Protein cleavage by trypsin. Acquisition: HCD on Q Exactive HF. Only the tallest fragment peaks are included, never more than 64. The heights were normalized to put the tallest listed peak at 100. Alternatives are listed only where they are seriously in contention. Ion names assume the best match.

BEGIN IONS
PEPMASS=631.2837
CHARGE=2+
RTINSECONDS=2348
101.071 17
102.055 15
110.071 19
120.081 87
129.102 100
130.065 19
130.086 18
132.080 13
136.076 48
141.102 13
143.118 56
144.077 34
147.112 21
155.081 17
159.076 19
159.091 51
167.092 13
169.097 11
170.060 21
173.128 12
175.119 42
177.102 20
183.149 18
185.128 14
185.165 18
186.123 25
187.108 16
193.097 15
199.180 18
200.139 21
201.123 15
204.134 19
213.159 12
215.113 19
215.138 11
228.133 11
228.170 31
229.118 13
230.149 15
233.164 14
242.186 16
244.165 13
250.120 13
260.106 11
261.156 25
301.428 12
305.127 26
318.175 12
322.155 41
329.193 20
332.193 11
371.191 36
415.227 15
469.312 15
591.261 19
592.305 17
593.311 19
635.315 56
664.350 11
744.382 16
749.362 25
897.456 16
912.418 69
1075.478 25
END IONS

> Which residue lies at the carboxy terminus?
That is arginine (R).

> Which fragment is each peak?
imm(E) at 102.055, imm(F) at 120.081, imm(Y) at 136.076, imm(W) at 159.091, y1 at 175.119, a2 at 322.155, y5 at 635.315, y6 at 749.362, y7 at 912.418, y8 at 1075.478

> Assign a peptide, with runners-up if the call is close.
WYYNPFSER
Match confidence: 0.99